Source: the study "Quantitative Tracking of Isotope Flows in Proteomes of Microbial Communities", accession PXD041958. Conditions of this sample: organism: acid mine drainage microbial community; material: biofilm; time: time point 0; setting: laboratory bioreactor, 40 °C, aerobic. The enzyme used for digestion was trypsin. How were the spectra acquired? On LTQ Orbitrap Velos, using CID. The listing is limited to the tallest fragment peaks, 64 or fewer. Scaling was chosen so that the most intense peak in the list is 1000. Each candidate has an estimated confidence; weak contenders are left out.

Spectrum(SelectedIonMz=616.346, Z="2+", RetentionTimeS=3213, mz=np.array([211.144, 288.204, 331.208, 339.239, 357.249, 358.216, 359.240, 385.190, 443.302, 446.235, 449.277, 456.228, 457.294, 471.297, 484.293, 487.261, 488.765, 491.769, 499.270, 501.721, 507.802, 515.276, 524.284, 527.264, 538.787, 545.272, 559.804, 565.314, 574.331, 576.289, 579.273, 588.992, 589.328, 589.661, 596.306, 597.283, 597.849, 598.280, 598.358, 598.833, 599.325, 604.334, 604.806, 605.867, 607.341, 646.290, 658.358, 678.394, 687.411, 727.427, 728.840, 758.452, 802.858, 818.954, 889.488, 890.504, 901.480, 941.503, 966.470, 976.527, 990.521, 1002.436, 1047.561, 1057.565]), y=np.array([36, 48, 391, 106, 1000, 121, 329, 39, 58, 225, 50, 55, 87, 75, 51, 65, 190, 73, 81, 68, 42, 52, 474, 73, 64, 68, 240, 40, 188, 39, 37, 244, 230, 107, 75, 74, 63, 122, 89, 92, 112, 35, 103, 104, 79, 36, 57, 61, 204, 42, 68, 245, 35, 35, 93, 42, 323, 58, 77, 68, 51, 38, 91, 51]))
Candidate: IAASMALKDGVR
Reliability: 99%
Modifications: none
Formula: C52H94N16O16S
Share of listed intensity explained: 41%
Bond coverage: 10 of 11
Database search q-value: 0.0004
Order not fixed by the main ion series: G10-V11
Peak labels:
mz,ion
331.208,y3
446.235,y4
456.228,b5-H2O
488.765,y9^2
515.276,y10-H2O^2
524.284,y10^2
527.264,b6-H2O
545.272,b6
559.804,y11^2
574.331,y5
607.341,p-H2O^2
658.358,b7
687.411,y6
758.452,y7
889.488,y8
901.480,b9
976.527,y9
1047.561,y10
1057.565,b11